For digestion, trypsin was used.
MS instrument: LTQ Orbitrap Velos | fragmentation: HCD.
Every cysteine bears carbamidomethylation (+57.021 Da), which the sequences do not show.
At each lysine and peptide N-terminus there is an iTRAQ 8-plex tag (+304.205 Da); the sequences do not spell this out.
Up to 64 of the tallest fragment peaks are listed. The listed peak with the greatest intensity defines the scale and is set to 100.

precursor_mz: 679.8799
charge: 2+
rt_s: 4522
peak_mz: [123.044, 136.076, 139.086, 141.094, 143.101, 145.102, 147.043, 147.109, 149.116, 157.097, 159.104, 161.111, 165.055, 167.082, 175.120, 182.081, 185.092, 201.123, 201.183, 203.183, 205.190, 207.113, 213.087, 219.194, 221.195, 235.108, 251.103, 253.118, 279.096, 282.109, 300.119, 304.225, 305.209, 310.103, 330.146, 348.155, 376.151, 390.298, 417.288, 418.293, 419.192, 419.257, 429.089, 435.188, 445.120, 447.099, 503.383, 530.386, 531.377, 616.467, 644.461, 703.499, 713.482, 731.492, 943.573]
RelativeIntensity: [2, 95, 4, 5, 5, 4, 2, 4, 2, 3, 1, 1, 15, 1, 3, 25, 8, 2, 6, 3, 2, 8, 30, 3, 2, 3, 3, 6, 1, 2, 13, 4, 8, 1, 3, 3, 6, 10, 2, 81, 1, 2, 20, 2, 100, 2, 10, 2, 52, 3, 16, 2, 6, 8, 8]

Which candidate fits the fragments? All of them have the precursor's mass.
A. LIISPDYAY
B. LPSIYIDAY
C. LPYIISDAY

LIISPDYAY, candidate A.

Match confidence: 99%
Labelled peaks: imm. Y 136.076 | b(1) 418.293 | b(2) 531.377 | internal PD 213.087 | y(1) 182.081 | b(3) 644.461 | internal SPD 300.119 | a(1) 390.298 | a(2) 503.383 | b(4) 731.492 | cleaved tag 305.209 | internal SP 185.092 | b(6) 943.573 | b(4)-18 713.482 | internal PDY 376.151 | y(2) 253.118 | internal SP-28 157.097 | a(3) 616.467 | internal DY-28 251.103 | y(2)-18 235.108 | internal SPD-18 282.109 | internal IS 201.123 | a(4) 703.499 | internal DY 279.096 | internal SP-18 167.082